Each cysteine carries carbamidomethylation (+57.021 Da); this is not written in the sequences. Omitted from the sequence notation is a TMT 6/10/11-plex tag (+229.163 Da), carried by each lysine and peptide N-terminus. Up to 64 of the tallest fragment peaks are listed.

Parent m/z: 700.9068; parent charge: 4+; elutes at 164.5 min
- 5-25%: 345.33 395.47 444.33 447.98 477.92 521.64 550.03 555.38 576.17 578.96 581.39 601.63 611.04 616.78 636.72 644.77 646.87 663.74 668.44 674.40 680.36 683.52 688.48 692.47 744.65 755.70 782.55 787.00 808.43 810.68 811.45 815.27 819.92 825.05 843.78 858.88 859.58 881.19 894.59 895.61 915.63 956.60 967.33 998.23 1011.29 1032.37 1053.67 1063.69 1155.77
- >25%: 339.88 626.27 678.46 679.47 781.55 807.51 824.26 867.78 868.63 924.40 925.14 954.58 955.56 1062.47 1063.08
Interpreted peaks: 339.88 -> y6 2+, 345.33 -> y3, 444.33 -> y4, 477.92 -> y8 2+, 555.38 -> b3, 581.39 -> y5, 668.44 -> b4, 678.46 -> y6, 744.65 -> b11-H2O 2+, 755.70 -> y13 2+, 781.55 -> b5, 782.55 -> b5 13C, 807.51 -> y7, 808.43 -> y7 13C, 810.68 -> b12 2+, 824.26 -> y14 2+, 867.78 -> b13 2+, 894.59 -> b6, 924.40 -> b14 2+, 954.58 -> y8, 955.56 -> y8 13C, 1062.47 -> b16 2+
Putative peptide: LPDLIIFLHTLNNIFEPHVAVR (0.99)
Modified residues: only the fixed ones
Molecular formula: C130[13C]4H211N32[15N]O32
Explained intensity: 49%
Organism: Homo sapiens
Order taken from the database: L1-D3, F7-L8, T10-N12, A20-R22

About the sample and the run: Species: Homo sapiens. Enzymatic digestion was performed using trypsin. Precursors were fragmented using CID; instrument: Orbitrap Fusion Lumos. Fragment masses are of low resolution, good to about 0.5 m/z.